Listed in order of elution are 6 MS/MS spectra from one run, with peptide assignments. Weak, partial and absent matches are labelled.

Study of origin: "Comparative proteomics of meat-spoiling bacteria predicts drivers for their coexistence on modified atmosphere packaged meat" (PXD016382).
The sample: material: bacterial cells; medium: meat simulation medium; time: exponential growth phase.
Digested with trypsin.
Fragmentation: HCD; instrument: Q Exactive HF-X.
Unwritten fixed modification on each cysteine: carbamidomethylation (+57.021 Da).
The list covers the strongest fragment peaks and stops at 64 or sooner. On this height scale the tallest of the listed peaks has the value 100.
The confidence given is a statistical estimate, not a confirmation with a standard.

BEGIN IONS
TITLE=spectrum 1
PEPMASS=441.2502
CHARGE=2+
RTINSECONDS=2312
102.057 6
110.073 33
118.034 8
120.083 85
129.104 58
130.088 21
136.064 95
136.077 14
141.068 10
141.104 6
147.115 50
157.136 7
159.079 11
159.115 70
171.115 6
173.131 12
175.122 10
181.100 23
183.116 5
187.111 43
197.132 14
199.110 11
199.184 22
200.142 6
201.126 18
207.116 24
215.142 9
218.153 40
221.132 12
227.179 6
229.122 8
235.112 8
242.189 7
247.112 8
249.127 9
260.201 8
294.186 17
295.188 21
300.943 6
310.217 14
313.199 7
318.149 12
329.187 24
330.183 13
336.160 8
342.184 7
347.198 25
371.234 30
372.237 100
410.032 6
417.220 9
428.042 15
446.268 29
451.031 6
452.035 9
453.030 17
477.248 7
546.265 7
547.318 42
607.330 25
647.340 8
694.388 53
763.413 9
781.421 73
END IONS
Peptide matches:
- VSFTVEAK isolated at M+1, very strong, 99%
Explained intensity: 54%
Cleavages seen: 7 of 7
Assigned peaks: 102.057 [immonium E], 120.083 [immonium F], 129.104 [y1-18], 130.088 [y1-17], 147.115 [y1], 159.115 [a2], 187.111 [b2], 200.142 [y2-18], 201.126 [y2-17], 207.116 [int. SF-28], 218.153 [y2], 221.132 [int. FT-28], 229.122 [int. VE], 235.112 [int. SF], 249.127 [int. FT], 318.149 [int. SFT-18], 329.187 [y3-18], 336.160 [int. SFT], 347.198 [y3], 417.220 [b4-18], 446.268 [y4], 547.318 [y5], 694.388 [y6], 763.413 [y7-18], 781.421 [y7]

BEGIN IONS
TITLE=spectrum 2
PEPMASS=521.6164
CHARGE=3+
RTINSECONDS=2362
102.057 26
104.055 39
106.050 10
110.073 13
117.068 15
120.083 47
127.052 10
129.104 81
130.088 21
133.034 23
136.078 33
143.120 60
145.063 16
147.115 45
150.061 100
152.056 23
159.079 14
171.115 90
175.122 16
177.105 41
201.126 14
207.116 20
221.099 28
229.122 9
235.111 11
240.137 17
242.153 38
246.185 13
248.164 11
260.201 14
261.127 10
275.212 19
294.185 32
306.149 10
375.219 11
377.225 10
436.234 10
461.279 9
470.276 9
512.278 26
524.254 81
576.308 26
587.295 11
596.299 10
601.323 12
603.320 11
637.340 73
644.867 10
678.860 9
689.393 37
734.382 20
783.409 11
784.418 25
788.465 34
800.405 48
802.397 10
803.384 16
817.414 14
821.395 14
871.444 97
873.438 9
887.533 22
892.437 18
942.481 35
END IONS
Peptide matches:
- GSENSSLVVLDADKK isolated at M+1, very strong, 99%
Explained intensity: 22%
Cleavages seen: 9 of 14
Assigned peaks: 102.057 [immonium E], 117.068 [a2], 127.052 [b2-18], 129.104 [y1-18], 130.088 [y1-17], 145.063 [b2], 147.115 [y1], 275.212 [y2], 461.279 [y4], 576.308 [y5], 644.867 [y12^2], 689.393 [y6], 788.465 [y7], 873.438 [b9], 887.533 [y8]

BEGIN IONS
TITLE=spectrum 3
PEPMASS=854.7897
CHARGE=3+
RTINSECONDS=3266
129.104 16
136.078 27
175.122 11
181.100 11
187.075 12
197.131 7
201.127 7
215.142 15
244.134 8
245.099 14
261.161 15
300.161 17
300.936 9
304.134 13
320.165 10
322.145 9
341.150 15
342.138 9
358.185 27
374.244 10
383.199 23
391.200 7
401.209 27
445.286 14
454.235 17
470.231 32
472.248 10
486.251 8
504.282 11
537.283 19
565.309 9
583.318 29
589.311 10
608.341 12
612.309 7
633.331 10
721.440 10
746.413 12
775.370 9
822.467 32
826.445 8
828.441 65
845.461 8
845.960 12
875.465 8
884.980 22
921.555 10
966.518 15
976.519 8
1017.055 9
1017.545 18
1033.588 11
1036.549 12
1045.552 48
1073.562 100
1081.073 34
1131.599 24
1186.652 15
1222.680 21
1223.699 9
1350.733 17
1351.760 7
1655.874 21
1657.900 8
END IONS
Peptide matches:
- ADITAGTYLPEDKLPTELELSER isolated at M+1, very strong, 99%
Explained intensity: 67%
Cleavages seen: 16 of 22
Assigned peaks: 136.078 [immonium Y], 175.122 [y1], 187.075 [b2], 197.131 [int. IT-18], 201.127 [int. LS], 215.142 [int. IT], 244.134 [y4-17^2], 300.161 [b3], 304.134 [int. GTY-18], 322.145 [int. GTY], 342.138 [int. PED], 383.199 [b4-18], 391.200 [y3], 401.209 [b4], 454.235 [b5-18], 470.231 [int. PEDK], 472.248 [b5], 504.282 [y4], 537.283 [y9^2], 583.318 [int. PEDKL], 612.309 [b7-18], 633.331 [y5], 746.413 [y6], 775.370 [b8-18], 828.441 [y14^2], 875.465 [y7], 884.980 [y15^2], 966.518 [y16^2], 976.519 [y8], 1036.549 [y18-18^2], 1045.552 [y18^2], 1073.562 [y9], 1081.073 [y19^2], 1131.599 [y20^2], 1186.652 [y10], 1655.874 [y14]

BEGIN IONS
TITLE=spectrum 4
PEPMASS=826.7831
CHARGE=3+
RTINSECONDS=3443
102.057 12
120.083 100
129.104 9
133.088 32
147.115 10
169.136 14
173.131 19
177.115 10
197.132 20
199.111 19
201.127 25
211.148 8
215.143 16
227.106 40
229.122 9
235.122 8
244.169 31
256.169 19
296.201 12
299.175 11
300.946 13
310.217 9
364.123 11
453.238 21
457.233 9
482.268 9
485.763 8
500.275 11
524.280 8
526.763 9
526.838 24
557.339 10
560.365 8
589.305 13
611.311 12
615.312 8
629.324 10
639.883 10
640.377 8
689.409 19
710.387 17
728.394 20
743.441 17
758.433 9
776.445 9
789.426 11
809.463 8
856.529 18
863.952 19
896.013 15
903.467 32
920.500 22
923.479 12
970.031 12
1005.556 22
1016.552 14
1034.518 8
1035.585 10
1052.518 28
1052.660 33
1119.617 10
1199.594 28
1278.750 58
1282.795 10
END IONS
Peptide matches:
- HPVILESM[Oxidation]EFPEPVISVAIEPK isolated at M+1, very strong, 99%
Explained intensity: 44%
Cleavages seen: 13 of 21
Assigned peaks: 102.057 [immonium E], 120.083 [immonium F], 129.104 [y1-18], 147.115 [y1], 235.122 [b2], 244.169 [y2], 310.217 [int. PVI], 364.123 [int. ESM[Oxidation]], 453.238 [b8-18^2], 526.763 [b9^2], 557.339 [y5], 560.365 [b5], 639.883 [y12^2], 689.409 [b6], 743.441 [y7], 758.433 [b7-18], 776.445 [b7], 856.529 [y8], 923.479 [b8], 1034.518 [b9-18], 1052.518 [b9], 1052.660 [y10], 1199.594 [b10], 1278.750 [y12]

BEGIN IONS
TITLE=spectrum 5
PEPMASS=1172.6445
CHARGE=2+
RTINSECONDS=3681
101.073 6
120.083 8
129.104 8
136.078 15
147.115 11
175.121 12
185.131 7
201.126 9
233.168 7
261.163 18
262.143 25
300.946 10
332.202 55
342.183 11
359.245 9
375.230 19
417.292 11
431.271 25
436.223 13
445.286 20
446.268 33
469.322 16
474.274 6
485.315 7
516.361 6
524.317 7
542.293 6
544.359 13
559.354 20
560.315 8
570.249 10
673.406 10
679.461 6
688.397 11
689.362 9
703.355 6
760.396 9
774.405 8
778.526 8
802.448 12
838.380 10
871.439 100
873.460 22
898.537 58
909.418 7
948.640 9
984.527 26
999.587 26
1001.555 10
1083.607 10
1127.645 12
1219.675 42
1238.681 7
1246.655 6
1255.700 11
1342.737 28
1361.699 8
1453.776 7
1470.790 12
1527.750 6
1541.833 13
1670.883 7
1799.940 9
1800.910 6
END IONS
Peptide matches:
- IFALVEEAQSQQTPLELAIDK isolated at M+1, very strong, 99%
Explained intensity: 58%
Cleavages seen: 18 of 20
Assigned peaks: 101.073 [immonium Q], 120.083 [immonium F], 129.104 [y1-18], 147.115 [y1], 185.131 [int. AL], 233.168 [a2], 261.163 [b2], 262.143 [y2], 332.202 [b3], 375.230 [y3], 417.292 [a4], 431.271 [int. FALV], 445.286 [b4], 446.268 [y4], 516.361 [a5], 524.317 [int. PLELA], 544.359 [b5], 559.354 [y5], 673.406 [b6], 688.397 [y6], 802.448 [b7], 898.537 [y8], 984.527 [b9-17], 999.587 [y9], 1001.555 [b9], 1127.645 [y10], 1238.681 [y11-17], 1255.700 [y11], 1342.737 [y12], 1453.776 [y13-17], 1470.790 [y13], 1541.833 [y14], 1670.883 [y15], 1799.940 [y16]

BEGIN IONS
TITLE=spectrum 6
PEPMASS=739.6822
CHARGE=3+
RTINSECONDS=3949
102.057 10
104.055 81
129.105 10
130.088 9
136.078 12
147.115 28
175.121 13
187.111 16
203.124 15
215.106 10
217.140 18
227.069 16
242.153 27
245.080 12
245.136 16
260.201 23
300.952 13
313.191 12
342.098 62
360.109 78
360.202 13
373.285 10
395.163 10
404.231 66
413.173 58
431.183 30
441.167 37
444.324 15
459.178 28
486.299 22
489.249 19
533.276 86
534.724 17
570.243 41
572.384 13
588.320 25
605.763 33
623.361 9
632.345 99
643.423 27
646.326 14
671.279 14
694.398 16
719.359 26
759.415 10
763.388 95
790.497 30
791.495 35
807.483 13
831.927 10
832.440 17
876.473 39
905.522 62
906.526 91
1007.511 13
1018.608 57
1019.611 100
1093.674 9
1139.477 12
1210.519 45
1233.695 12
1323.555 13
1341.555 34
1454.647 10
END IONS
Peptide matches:
- MPDLNASSVEAAMLMVEGTAR with an aluminium ion in place of three protons (+23.958 Da) (unlocalised), weak, 40%
Assigned peaks: 102.057 [immonium E], 104.055 [immonium M], 175.121 [y1], 404.231 [y4], 533.276 [y5], 632.345 [y6], 763.388 [y7], 876.473 [y8], 1007.511 [y9], 1139.477 [b11], 1210.519 [b12], 1323.555 [b13-18], 1341.555 [b13], 1454.647 [b14]